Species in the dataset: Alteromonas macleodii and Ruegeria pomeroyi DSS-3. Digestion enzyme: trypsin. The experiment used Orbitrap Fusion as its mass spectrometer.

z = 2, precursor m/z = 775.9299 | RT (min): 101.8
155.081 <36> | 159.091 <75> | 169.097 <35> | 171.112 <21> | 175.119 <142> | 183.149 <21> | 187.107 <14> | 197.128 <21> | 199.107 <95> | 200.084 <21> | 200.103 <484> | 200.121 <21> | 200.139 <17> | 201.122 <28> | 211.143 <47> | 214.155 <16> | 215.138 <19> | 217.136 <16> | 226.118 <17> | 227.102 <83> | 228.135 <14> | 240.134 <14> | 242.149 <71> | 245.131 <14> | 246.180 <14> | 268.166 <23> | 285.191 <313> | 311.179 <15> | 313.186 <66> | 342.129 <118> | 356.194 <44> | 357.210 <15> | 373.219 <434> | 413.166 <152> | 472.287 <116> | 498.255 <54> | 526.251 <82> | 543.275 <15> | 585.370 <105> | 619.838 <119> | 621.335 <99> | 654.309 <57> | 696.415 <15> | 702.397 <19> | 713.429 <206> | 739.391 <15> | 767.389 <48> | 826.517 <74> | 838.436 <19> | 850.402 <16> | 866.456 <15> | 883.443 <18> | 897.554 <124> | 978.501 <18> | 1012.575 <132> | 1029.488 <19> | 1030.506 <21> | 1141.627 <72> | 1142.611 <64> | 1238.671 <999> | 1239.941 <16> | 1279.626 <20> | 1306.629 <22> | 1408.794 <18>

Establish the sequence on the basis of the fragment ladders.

Since the precursor at m/z 775.9299 has charge 2+, its neutral mass is 1549.845 Da.

Series: y; read from: C-terminus; start: water plus a proton (19.018):
y1 175.119: +156.101 = R
y3 373.219: +198.100 = a gap that could be P + T
y4 472.287: +99.068 = V
y5 585.370: +113.083 = L/I
y6 713.429: +128.059 = Q
y7 826.517: +113.088 = L/I
y8 897.554: +71.037 = A
y9 1012.575: +115.021 = D
y10 1141.627: +129.052 = E
y11 1238.671: +97.044 = P
Gap from the last y ion to MH+: 312.18 = a stretch that the mass alone does not identify

b ions: N-terminus first, starting mass one proton (1.007):
b? 200.103: +199.096 = a gap that could be A + Q
b? 313.186: +113.083 = L/I
b? 654.309: +341.123 = a stretch that the mass alone does not identify
b? 838.436: +184.127 = a gap that could be A + L/I

What the steps support is <199.096>LPEDALQLV<198.100>R; they leave the rest open. Read L as L or I.

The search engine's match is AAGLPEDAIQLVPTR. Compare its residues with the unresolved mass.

199.096: AAG, 199.096 by calculation
198.100: PT, 198.100 by calculation
The peptide's calculated mass is 1549.846 Da.

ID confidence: almost certain, 99%
What each peak is: 1238.671 y11 | 200.103 b3 | 373.219 y3 | 285.191 a4 | 713.429 y6 | 413.166 internal-PEDA | 175.119 y1 | 1012.575 y9 | 897.554 y8 | 619.838 y11(2+) | 342.129 internal-PED | 472.287 y4 | 585.370 y5 | 199.107 internal-PT | 227.102 internal-PE | 526.251 internal-PEDAI | 826.517 y7 | 1141.627 y10 | 242.149 internal-IQ | 313.186 b4 | 654.309 b7 | 211.143 internal-LP | 356.194 y3-NH3 | 268.166 internal-GLP | 171.112 internal-GL | 197.128 internal-VP | 183.149 internal-LP-CO | 838.436 b9 | 214.155 internal-IQ-CO